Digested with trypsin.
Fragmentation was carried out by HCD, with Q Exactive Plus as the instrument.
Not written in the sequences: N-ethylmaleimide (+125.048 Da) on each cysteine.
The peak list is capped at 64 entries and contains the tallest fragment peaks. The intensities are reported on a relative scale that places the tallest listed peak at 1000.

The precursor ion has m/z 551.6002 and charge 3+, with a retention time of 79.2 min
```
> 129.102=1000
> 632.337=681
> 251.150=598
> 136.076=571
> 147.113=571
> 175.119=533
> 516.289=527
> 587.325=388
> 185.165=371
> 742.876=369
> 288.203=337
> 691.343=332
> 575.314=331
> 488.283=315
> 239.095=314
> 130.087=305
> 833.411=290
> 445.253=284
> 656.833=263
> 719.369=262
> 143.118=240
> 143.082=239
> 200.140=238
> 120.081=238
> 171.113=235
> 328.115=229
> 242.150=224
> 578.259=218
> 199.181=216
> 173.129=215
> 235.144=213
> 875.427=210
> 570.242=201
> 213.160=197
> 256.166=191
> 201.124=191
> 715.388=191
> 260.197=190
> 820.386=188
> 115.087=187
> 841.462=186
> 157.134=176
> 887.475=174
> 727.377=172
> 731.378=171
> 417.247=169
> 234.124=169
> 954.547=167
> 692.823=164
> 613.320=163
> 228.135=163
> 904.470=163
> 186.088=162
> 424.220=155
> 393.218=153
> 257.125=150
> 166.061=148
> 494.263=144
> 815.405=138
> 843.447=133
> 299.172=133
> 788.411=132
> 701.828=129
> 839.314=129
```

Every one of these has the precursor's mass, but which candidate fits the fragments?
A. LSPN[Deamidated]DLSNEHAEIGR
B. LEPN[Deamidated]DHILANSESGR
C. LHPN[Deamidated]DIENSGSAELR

C
Matching b and y ions: 2 for A, 4 for B and 13 for C.

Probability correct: 95%
Peak assignments: 175.12 [y1] | 251.15 [b2] | 288.20 [y2] | 328.12 [int(PN[Deamidated]D)] | 417.25 [y3] | 488.28 [y4] | 570.24 [int(PN[Deamidated]DIE)] | 575.31 [y5] | 578.26 [b5] | 632.34 [y6] | 691.34 [b6] | 692.82 [y13-H2O^2+] | 701.83 [y13^2+] | 719.37 [y7] | 815.41 [y8-H2O] | 820.39 [b7] | 833.41 [y8]